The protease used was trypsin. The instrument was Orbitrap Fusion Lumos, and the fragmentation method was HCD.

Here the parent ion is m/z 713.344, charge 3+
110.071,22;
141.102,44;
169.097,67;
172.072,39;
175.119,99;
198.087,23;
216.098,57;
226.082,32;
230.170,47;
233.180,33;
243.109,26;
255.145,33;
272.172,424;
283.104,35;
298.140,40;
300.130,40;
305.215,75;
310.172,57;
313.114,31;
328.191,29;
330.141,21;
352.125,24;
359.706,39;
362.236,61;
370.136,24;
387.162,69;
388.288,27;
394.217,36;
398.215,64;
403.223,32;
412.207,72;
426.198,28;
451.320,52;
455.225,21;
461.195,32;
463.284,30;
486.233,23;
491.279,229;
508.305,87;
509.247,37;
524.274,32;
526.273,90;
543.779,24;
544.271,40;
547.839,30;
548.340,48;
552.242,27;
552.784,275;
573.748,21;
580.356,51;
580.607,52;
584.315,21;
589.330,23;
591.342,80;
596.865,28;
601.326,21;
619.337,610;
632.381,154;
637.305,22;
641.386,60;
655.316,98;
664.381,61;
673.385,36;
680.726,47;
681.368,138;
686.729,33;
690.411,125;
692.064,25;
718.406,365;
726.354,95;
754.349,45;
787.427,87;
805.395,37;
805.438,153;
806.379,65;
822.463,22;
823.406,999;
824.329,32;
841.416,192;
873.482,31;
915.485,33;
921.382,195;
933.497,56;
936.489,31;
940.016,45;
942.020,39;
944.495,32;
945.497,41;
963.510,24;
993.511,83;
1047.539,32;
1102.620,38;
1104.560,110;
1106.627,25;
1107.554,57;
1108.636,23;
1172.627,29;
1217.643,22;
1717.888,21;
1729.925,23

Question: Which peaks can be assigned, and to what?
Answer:
- 823.41: y8-H3PO4+
- 619.34: b3+
- 272.17: y2+
- 718.41: b4+
- 491.28: b2+
- 921.38: y8+
- 805.44: b5+
- 690.41: a4+
- 1104.56: b8+
- 175.12: y1+
- 655.32: y6-H3PO4+
- 726.35: y7-H3PO4+
- 526.27: y5-H3PO4+
- 787.43: b5-H2O+
- 993.51: y10-H3PO4+
- 591.34: a3+
- 305.22: whole tag
- 412.21: y8-H3PO4++
- 387.16: int. SQNG
- 169.10: int. PA
- 398.22: y4-H3PO4+
- 362.24: b1+
- 216.10: int. SQ
- 1107.55: y11-H3PO4+
- 933.50: b6+
- 141.10: int. PA-CO
- 298.14: int. PAE
- 300.13: int. QNG
- 172.07: int. NG
- 915.49: b6-H2O+
- 255.15: y2-NH3+
- 824.33: y7+
- 1047.54: b7+
- 461.20: y8++
- 936.49: y9-H3PO4+
- 463.28: a2+
- 426.20: int. PAEQ
- 243.11: int. QN
- 198.09: int. SQ-H2O
- 1217.64: b9+
- 330.14: int. SQN
- 601.33: b3-H2O+

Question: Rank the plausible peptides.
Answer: (+304.21)-GEQVSQNGLPAEQGS(+79.97)PR - near certain, 99%

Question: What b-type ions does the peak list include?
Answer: b1, b2, b3, b4, b5, b6, b7, b8 and b9.

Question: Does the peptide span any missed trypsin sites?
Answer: The peptide contains none.

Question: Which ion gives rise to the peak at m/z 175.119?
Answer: The annotation at m/z 175.119 is y1+, which stands for the last residue (R), charge 1+.

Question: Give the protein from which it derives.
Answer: Spectrin beta chain, non-erythrocytic 1 (SPTBN1, Q01082), residues 2124 to 2140.